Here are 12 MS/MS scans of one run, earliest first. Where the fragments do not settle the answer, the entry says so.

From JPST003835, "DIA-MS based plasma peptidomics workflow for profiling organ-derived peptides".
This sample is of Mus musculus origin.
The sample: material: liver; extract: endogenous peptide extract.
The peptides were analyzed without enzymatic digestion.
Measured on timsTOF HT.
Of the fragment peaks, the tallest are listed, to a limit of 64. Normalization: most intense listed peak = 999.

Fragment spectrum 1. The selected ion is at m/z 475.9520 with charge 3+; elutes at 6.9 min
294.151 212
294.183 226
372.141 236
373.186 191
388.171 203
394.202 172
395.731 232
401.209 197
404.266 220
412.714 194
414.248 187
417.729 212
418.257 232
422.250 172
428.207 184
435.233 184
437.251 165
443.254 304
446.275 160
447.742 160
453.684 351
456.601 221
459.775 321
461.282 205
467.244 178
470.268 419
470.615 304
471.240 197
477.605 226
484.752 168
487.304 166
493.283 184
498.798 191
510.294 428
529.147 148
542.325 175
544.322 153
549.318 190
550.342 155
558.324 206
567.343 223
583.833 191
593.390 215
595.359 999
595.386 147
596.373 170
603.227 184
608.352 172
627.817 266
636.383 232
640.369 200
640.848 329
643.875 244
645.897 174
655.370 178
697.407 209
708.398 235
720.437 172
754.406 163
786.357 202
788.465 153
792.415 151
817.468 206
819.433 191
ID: HVGKAVNQGKIFK
ID confidence: almost certain
Close rivals: none
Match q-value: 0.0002
Order not shown by the fragments: H1-V2, V6-N7, G9-K10
Matched peaks: 595.359: y11^2+, 510.294: b10^2+, 470.268: prec-NH3^3+, 636.383: y12-NH3^2+, 294.183: y2, 294.151: b3, 417.729: b8^2+, 558.324: b11-NH3^2+, 817.468: y7-NH3, 640.369: b12^2+, 493.283: b5, 422.250: b4, 720.437: y6, 446.275: internal GKIF

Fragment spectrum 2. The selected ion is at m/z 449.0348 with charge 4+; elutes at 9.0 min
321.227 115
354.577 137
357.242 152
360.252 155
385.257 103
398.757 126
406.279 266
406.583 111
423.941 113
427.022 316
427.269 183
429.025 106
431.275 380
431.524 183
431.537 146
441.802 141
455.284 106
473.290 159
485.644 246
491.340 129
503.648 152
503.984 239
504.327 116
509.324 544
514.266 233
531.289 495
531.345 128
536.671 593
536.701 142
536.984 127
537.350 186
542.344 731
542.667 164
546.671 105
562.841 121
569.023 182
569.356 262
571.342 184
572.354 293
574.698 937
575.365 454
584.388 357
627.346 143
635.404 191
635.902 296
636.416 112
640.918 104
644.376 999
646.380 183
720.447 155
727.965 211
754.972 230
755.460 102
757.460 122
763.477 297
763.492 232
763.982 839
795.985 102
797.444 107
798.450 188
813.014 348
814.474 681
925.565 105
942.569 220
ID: APVAGKKAKKGILERLN
ID confidence: almost certain
Close rivals: none
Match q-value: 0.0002
Order not shown by the fragments: G5-K6, K7-K9, E14-N17
Matched peaks: 644.376: y5, 574.698: y16^3+, 542.344: y15^3+, 814.474: y7, 509.324: y14^3+, 531.289: y4, 431.275: y16^4+, 813.014: y15^2+, 763.477: y14^2+, 635.902: y11^2+ isotope, 485.644: y13^3+, 514.266: y4-NH3, 754.972: y14-NH3^2+, 942.569: y8, 727.965: y13^2+, 635.404: y11^2+, 431.524: y16^4+ isotope, 627.346: y5-NH3, 757.460: y6, 562.841: y10-NH3^2+, 423.941: y11^3+, 797.444: y7-NH3, 385.257: internal AGKK

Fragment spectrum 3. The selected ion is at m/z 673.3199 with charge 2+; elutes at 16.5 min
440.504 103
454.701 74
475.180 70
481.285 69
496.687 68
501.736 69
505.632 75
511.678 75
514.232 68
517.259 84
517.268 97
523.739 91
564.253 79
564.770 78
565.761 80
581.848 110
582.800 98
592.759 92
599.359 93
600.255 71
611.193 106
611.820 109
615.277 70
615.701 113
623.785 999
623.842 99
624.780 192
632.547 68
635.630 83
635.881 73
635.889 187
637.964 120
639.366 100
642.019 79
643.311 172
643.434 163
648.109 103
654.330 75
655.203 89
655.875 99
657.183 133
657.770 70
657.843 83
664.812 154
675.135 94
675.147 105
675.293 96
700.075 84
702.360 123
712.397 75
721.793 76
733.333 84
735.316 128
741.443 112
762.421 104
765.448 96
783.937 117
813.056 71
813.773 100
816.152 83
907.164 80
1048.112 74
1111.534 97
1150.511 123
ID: VPETWTDGPKDT
ID confidence: highly likely
Close rivals: none
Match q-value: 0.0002
Order not shown by the fragments: P2-W5, T6-D7, G8-K10, D11-T12
Matched peaks: 623.785: y11^2+, 664.812: prec-NH3^2+, 1111.534: b10, 517.259: y5, 733.333: y7, 615.277: y11-NH3^2+, 501.736: y9-H2O^2+, 514.232: internal PETW

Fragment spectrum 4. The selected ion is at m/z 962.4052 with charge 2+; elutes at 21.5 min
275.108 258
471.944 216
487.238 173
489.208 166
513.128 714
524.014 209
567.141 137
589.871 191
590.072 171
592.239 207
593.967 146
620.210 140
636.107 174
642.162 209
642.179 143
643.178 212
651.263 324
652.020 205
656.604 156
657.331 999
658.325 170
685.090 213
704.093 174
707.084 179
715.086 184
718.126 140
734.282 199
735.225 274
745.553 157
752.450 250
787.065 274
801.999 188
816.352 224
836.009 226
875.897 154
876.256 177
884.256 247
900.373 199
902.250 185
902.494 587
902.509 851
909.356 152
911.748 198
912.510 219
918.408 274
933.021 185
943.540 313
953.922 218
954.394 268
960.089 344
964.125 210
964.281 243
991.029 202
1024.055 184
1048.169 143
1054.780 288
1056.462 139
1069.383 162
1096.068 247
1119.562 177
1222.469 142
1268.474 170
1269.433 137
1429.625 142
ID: EYDSGVEEDGWPRQADA
ID confidence: highly likely
Close rivals: none
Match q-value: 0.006
Order not shown by the fragments: E1-Y2, D3-S4, G5-V6, D9-W11, P12-A17
Matched peaks: 657.331: y6, 651.263: b6, 275.108: b2-H2O, 816.352: y15^2+, 909.356: b8, 1429.625: y13

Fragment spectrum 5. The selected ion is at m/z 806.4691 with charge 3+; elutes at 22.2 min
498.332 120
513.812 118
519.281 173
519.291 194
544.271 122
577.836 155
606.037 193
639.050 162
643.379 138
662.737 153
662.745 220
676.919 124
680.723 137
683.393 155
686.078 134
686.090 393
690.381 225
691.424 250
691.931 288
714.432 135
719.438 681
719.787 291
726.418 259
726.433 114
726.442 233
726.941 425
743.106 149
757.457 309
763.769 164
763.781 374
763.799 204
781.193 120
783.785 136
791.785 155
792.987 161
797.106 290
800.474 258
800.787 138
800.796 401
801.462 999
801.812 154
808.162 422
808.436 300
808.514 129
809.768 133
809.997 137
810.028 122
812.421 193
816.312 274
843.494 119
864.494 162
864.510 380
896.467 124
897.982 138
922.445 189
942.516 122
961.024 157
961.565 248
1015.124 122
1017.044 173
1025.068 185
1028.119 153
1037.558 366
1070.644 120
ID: AGIKKKGERADLIAYLKKATNE
ID confidence: highly likely
Close rivals: none
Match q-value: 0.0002
Order not shown by the fragments: A1-G2, I3-K5, G7-D11, Y15-L16, K17-A19, T20-E22
Matched peaks: 800.796: prec-NH3^3+, 864.510: b16^2+, 763.781: y20^3+, 1037.558: y9, 800.474: prec-H2O^3+, 726.442: b14^2+, 690.381: y6, 519.281: y9^2+, 577.836: b11^2+, 1028.119: b19^2+, 896.467: y16^2+, 544.271: y5-H2O, 498.332: b5

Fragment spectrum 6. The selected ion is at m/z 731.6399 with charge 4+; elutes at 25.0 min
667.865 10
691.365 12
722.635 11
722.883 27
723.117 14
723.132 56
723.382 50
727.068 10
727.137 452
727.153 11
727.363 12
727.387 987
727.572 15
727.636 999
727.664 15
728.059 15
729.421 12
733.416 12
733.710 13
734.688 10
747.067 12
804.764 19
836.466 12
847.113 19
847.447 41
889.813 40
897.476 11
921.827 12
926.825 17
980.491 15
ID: QQKEATTEQQLRELFEKQKFKSAQ
ID confidence: about even
Close rivals: none
Matched peaks: 727.636: prec-NH3^4+ isotope, 727.387: prec-NH3^4+, 727.137: prec-H2O^4+, 847.447: y21^3+ isotope, 889.813: y22^3+, 847.113: y21^3+, 980.491: b16^2+, 691.365: y6-NH3, 836.466: y7

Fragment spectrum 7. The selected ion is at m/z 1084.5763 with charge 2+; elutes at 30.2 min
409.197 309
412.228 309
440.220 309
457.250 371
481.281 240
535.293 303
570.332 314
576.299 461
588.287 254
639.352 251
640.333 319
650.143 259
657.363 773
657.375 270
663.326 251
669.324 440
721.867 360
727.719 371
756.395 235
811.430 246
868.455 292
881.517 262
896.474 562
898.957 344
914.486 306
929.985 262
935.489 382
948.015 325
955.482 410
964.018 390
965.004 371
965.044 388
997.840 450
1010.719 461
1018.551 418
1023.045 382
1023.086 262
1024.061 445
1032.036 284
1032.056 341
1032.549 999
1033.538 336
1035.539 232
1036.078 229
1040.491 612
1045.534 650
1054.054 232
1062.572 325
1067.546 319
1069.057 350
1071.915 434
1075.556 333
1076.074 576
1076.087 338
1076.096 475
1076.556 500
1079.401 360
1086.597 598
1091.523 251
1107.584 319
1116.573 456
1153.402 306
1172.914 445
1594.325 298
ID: QLGGTLSPNLAAPERSAQTGLS
ID confidence: highly likely
Close rivals: none
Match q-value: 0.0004
Order not shown by the fragments: Q1-G3, G4-L6, P8-N9, L10-A11, P13-R15, A17-Q18, T19-L21
Matched peaks: 657.363: b7, 1045.534: y10, 1076.074: prec-NH3^2+, 896.474: b18^2+, 576.299: y6, 1116.573: y11, 955.482: y20-NH3^2+, 935.489: y19^2+, 1023.045: b21-H2O^2+, 1032.056: b21^2+, 1075.556: prec-H2O^2+, 640.333: b7-NH3, 570.332: b6, 440.220: b5-NH3, 868.455: b9, 639.352: b7-H2O, 663.326: y7, 756.395: y15^2+, 1035.539: b11-NH3

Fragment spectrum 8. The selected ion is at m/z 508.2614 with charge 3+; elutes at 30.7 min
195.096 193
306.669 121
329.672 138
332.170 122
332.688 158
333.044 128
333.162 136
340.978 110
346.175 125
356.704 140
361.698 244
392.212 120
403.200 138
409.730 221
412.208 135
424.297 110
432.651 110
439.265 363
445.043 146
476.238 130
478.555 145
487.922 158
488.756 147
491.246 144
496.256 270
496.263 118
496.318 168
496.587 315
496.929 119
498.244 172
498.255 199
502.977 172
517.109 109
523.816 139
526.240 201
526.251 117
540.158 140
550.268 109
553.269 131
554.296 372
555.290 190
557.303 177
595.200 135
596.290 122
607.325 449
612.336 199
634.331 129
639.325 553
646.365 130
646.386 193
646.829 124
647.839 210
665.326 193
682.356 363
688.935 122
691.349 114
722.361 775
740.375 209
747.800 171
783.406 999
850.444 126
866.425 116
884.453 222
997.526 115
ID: GHPSFLTTQDIHLG
ID confidence: highly likely
Close rivals: none
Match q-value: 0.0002
Order not shown by the fragments: G1-F5, I11-G14
Matched peaks: 783.406: y7, 722.361: b7-H2O, 639.325: b6, 607.325: y11-H2O^2+, 554.296: y5, 439.265: y4, 682.356: y6, 884.453: y8, 740.375: b7, 526.240: b5, 665.326: y6-NH3, 333.162: y6-NH3^2+, 412.208: b8-H2O^2+, 476.238: b9-H2O^2+, 866.425: y8-H2O, 997.526: y9

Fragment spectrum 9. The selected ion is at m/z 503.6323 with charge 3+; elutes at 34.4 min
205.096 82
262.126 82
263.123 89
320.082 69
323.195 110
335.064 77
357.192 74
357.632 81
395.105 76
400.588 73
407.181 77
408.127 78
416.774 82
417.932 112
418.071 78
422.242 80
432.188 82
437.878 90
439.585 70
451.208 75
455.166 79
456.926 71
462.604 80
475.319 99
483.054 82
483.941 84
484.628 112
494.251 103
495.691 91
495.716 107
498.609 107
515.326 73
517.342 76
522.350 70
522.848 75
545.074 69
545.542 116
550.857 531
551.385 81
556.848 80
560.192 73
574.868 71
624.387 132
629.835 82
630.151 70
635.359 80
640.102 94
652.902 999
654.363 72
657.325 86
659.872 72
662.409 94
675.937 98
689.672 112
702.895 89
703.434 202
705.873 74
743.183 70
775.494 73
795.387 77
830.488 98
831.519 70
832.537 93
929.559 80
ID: GFGFGLVKLDVKTK
ID confidence: almost certain
Close rivals: none
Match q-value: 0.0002
Order not shown by the fragments: L6-V7, L9-D10, V11-K14
Matched peaks: 652.902: y12^2+, 550.857: y10^2+, 703.434: y6, 624.387: y11^2+, 484.628: y13^3+, 475.319: y4, 205.096: b2, 522.848: y9^2+ isotope, 831.519: y7, 522.350: y9^2+

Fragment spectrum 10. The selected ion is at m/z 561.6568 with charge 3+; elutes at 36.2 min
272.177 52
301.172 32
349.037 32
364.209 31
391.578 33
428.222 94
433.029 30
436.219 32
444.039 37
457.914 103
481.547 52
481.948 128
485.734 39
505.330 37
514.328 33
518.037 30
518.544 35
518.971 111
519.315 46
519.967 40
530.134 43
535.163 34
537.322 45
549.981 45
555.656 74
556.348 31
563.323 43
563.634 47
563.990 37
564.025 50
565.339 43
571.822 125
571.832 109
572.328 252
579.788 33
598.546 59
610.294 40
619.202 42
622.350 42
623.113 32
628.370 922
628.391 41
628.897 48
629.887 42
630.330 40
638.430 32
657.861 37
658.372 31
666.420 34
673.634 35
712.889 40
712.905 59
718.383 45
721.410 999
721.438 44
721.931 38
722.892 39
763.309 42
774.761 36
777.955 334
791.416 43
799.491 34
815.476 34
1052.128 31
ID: GALWLMNELRRVPK
ID confidence: highly likely
Close rivals: none
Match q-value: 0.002
Order not shown by the fragments: G1-A2, M6-K14
Matched peaks: 721.410: y11^2+, 628.370: y10^2+, 777.955: y12^2+, 518.971: y12^3+, 571.832: y9^2+, 428.222: b4, 555.656: prec-H2O^3+, 563.323: y9-NH3^2+, 712.889: y11-NH3^2+

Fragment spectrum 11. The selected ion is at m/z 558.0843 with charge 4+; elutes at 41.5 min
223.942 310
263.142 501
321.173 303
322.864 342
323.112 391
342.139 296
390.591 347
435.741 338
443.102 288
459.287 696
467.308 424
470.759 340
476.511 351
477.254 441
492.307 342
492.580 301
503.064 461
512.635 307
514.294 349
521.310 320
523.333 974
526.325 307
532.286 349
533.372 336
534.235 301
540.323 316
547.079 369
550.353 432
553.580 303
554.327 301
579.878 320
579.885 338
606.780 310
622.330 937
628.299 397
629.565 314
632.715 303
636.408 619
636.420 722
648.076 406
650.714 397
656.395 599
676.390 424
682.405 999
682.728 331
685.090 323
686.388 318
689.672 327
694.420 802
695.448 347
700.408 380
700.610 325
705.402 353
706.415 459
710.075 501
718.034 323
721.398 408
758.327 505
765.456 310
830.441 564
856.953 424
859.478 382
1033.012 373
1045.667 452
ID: AISRDLSSQLLKVLGTRKLM
ID confidence: highly likely
Close rivals: none
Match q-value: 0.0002
Order not shown by the fragments: S3-S8, G15-K18, L19-M20
Matched peaks: 682.405: y18^3+, 523.333: y9^2+, 636.420: y11^2+, 459.287: y8^2+, 656.395: b18^3+, 830.441: b8, 263.142: y2, 706.415: b13^2+, 1045.667: y9, 467.308: y12^3+, 705.402: y6, 579.878: y10^2+, 540.323: y19^4+, 553.580: prec-H2O^4+

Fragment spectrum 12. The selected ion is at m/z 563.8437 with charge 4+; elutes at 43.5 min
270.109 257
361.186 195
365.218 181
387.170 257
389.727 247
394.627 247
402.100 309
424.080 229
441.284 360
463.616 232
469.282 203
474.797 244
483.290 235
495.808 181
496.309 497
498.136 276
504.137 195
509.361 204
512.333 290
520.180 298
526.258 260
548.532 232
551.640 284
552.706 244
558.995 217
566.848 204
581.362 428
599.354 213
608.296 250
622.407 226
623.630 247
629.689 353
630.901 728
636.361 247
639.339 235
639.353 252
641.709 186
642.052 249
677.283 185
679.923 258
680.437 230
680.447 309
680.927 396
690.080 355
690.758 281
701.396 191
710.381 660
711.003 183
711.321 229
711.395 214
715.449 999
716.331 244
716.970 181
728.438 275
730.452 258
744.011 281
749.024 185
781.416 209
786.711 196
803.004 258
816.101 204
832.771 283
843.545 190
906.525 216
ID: ALKQPDGIAVVGIFLKIGREK
ID confidence: highly likely
Close rivals: none
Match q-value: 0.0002
Order not shown by the fragments: A1-L2, K3-Q4, P5-G7, V10-I13, K16-K21
Matched peaks: 715.449: y13^2+, 710.381: b7, 441.284: b4, 690.080: y19^3+, 679.923: y12^2+, 730.452: y6, 906.525: y17^2+, 843.545: y7, 495.808: y8^2+